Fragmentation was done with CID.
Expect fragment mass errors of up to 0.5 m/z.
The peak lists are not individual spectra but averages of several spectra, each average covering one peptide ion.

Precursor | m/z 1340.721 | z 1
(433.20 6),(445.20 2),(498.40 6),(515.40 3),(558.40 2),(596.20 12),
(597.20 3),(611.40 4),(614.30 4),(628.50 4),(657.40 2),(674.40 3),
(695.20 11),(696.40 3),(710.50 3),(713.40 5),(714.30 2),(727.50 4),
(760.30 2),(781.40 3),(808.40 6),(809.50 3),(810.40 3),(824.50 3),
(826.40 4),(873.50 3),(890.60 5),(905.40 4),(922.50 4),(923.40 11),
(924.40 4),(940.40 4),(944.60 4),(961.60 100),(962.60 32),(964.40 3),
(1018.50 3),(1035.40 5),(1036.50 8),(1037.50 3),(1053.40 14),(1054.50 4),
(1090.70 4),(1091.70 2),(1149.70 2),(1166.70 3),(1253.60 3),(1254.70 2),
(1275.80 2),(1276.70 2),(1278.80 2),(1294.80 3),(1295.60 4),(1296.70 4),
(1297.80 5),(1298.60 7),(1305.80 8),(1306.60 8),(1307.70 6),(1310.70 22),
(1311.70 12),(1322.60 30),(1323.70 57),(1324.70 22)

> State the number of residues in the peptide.
Number of residues: 11.

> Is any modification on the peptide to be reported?
None.

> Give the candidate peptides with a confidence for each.
SYEAYVLNIIR, probability 99%

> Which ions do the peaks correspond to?
596.20 b5-H2O+ | 597.20 b5-H2O+ 13C | 695.20 b6-H2O+ | 961.60 y8+ | 962.60 y8+ 13C | 1053.40 b9+ | 1054.50 b9+ 13C | 1322.60 precursor-H2O+ | 1323.70 precursor-NH3+

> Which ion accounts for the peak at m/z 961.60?
For m/z 961.60, the assignment is y8+: the last 8 residues (AYVLNIIR), charge 1+.

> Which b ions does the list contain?
b9.

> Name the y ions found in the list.
y8.

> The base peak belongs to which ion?
Ion: y8+. m/z: 961.60. Corresponds to the last 8 residues (AYVLNIIR), charge 1+.